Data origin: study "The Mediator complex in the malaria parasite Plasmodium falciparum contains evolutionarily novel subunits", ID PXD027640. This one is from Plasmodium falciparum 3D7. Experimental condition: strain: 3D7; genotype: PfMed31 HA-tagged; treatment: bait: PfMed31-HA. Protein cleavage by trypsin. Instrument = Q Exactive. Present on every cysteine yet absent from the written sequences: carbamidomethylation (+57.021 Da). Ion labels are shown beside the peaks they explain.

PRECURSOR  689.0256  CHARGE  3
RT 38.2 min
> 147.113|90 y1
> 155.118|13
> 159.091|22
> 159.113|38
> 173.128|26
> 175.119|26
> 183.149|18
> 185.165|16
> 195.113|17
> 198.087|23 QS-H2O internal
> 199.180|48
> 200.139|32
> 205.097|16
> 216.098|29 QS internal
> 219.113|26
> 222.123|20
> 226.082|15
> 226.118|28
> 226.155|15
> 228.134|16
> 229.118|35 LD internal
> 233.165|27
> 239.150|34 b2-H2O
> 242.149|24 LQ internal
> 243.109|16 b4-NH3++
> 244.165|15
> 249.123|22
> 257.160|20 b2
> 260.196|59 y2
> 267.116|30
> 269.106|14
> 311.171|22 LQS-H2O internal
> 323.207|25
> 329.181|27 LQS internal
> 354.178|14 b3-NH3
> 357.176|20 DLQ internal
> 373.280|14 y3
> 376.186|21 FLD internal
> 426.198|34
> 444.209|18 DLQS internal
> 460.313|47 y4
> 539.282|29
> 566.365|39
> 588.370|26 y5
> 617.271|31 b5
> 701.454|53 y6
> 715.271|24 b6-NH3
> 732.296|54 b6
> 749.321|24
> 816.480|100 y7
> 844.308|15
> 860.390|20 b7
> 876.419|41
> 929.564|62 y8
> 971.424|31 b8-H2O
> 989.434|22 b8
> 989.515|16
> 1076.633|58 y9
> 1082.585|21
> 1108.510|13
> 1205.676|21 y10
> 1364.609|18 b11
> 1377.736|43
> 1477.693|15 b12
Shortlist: {"KQNMDDKEFLDLQSIIK": "99%"}
Elemental formula: C90H149N23O30S | Bond coverage: 13 of 16 | Protein match: RNA (Uracil-5-)methyltransferase, putative (PF3D7_1133800, Q8II27) | Organism: Plasmodium falciparum | Order taken from the database: K1-Q2, N3-D5